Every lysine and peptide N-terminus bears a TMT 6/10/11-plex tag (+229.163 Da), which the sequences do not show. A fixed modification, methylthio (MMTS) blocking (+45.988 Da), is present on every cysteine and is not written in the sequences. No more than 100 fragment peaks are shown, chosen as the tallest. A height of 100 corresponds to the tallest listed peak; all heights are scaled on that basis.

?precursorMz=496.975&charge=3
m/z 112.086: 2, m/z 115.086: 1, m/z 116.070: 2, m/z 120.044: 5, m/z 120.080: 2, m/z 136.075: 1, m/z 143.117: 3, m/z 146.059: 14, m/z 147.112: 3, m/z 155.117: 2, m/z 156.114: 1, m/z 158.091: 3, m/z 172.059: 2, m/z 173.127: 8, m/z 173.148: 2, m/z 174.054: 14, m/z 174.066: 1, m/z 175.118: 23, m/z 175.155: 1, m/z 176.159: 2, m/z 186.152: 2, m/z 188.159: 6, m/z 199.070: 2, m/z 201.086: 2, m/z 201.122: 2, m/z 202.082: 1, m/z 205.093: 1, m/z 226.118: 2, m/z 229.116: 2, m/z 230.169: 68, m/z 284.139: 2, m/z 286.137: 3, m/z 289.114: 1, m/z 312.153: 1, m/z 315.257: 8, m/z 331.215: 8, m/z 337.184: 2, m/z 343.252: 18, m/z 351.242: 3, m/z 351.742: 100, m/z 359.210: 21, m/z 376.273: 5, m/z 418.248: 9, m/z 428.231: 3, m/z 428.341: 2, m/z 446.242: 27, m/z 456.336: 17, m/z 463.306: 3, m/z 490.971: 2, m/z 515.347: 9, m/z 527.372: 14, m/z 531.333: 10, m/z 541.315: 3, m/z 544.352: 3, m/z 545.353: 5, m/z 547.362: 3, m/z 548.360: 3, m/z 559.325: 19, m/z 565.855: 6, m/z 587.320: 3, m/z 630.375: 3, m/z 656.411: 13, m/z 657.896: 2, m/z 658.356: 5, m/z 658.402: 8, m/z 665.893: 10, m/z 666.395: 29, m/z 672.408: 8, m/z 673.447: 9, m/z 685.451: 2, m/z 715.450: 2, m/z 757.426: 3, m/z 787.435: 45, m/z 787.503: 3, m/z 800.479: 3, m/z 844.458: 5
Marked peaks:
175.118 → y1
351.742 → y4++
565.855 → y8++
359.210 → b1
446.242 → b2
559.325 → b3
672.408 → b4
787.435 → b5
844.458 → b6
657.896 → b8++
158.091 → y1-NH3
515.347 → y2-NH3
685.451 → y4-NH3
800.479 → y5-NH3
428.231 → b2-H2O
541.315 → b3-H2O
331.215 → a1
418.248 → a2
531.333 → a3
490.971 → precursor-H2O+++
173.127 → int(SL-CO)
201.122 → int(SL)
229.116 → int(ID)
286.137 → int(IDG)
112.086 → imm(R-NH3)
230.169 → intact tag
Candidate: ESLIDGIKR
P(correct): 85%
Other contenders: ESILDGLKR, probability 10%
The sequence fits with Ile and with Leu.
Mods: only the fixed ones
Explained intensity: 61%
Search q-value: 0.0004
Residues the ladder does not order: I7-K8

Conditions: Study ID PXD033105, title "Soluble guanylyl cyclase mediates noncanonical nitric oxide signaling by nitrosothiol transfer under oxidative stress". The study covers Mus musculus and Rattus norvegicus. Proteolysis: trypsin. For these measurements the instrument was Q Exactive HF.